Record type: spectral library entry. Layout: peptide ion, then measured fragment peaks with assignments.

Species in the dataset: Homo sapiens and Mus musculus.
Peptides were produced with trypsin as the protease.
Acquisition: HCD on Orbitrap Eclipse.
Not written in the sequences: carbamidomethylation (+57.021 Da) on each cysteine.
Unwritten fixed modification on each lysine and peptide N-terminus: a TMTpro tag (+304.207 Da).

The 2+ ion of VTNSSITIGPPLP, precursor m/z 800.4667
181.48 ... 100.0
155.08 ... 86.8
149.61 ... 83.3
793.44 ... 76.4 b5
404.28 ... 72.8 b1
252.13 ... 72.3 int. GPP
423.26 ... 69.1 y4
149.61 ... 60.5
305.21 ... 55.5 tag ion
149.60 ... 45.9
989.56 ... 45.4 b7-H2O
451.32 ... 44.2
308.20 ... 42.0 y3-H2O
337.22 ... 40.6
775.43 ... 40.0 b5-H2O
272.17 ... 38.2
906.52 ... 36.9 b6
1007.57 ... 36.3 b7
183.15 ... 34.7
376.29 ... 33.9 a1
230.17 ... 33.6
365.22 ... 33.0 int. IGPP
211.14 ... 32.9 y2-H2O
149.62 ... 32.0
706.40 ... 31.9 b4
149.59 ... 30.9
505.33 ... 30.3 b2
619.37 ... 29.7 b3
175.12 ... 26.1
149.62 ... 25.2
418.30 ... 25.1
120.08 ... 24.0
888.51 ... 24.0 b6-H2O
233.18 ... 23.8
149.60 ... 23.0
195.11 ... 23.0
149.63 ... 22.9
719.42 ... 19.8
899.46 ... 19.7
136.08 ... 18.9
734.38 ... 18.7
752.39 ... 18.3
420.24 ... 18.0
1178.67 ... 17.0 b9 M+1
149.58 ... 16.2
392.25 ... 16.2
149.59 ... 15.7
765.44 ... 15.5 a5
504.79 ... 15.5
326.21 ... 14.4 y3
149.63 ... 14.3
508.34 ... 14.2
179.17 ... 13.8
388.29 ... 13.7
379.21 ... 13.2
495.28 ... 13.2
197.13 ... 12.9
280.20 ... 12.9
181.47 ... 12.6
323.23 ... 12.5
223.14 ... 12.5
531.38 ... 12.5
149.64 ... 12.3
1177.68 ... 11.9 b9
1375.72 ... 11.9
1049.50 ... 11.9
688.39 ... 11.6 b4-H2O
436.25 ... 11.5
879.53 ... 11.3 a6 M+1
149.57 ... 11.3
232.18 ... 11.2
871.47 ... 11.2
227.10 ... 11.1
881.45 ... 10.9
878.53 ... 10.9 a6
964.54 ... 10.8
213.12 ... 10.4
1102.65 ... 10.2 b8-H2O
1048.49 ... 10.1
149.65 ... 10.1
1087.58 ... 10.1
167.12 ... 10.0
149.58 ... 10.0
201.12 ... 9.6
504.29 ... 9.5
738.41 ... 9.5
255.15 ... 9.4
678.41 ... 9.3 a4
149.65 ... 9.2
149.65 ... 9.2
390.30 ... 9.2
215.14 ... 9.1
564.40 ... 9.0
445.17 ... 8.9
149.57 ... 8.9
847.52 ... 8.9
217.08 ... 8.8
1022.56 ... 8.8
181.47 ... 8.7
199.11 ... 8.6
Chance of being right: 0.99